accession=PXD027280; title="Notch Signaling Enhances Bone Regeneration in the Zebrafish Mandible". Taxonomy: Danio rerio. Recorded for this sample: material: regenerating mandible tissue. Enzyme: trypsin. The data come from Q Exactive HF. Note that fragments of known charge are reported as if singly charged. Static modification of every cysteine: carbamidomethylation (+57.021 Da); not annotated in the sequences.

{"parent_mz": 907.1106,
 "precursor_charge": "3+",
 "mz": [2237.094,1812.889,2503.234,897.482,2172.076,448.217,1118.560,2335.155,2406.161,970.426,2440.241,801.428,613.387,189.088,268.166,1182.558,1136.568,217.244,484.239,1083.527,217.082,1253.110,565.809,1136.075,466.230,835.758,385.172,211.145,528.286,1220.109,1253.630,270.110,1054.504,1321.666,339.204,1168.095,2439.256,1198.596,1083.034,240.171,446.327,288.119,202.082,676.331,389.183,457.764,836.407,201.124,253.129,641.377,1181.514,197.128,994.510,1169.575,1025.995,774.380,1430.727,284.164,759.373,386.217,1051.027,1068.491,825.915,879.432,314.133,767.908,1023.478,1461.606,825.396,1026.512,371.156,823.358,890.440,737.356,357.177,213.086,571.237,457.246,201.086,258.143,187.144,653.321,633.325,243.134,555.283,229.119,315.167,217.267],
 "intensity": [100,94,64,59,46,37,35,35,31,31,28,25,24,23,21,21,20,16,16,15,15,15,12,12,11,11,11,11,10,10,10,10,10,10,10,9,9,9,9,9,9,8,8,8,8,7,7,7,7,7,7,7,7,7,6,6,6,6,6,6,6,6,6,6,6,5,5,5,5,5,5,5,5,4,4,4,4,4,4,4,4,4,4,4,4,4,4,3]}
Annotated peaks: 2503.234 is y22, 2172.076 is y19-CH4SO, 448.217 is y4, 1118.560 is y19^2, 2335.155 is y20, 2406.161 is y21, 970.426 is y8, 189.088 is a2, 268.166 is internal PAV, 1136.568 is b20^2, 484.239 is b5, 1083.527 is y18^2 M+1, 217.082 is b2, 1136.075 is y20-CH4SO^2, 466.230 is b5-H2O, 385.172 is b4, 339.204 is internal PAVA, 1168.095 is y20^2, 2439.256 is y22-CH4SO, 1083.034 is y18^2, 676.331 is y6, 1025.995 is y17^2, 1051.027 is y18-CH4SO^2, 825.915 is b15^2, 314.133 is b3, 823.358 is y7, 357.177 is a4, 653.321 is b12-H2O^2, 555.283 is b6
Potential peptides:
1. SEPAVANCIQRPVDLVFM(+15.99)LDGSER, probability 90%
Mods: oxidation on M18 | Calculated monoisotopic mass: 2718.3105 Da | Precursor error: -0.2 ppm | Order not shown by the fragments: S1-E2, C8-L15, L19-D20, G21-R24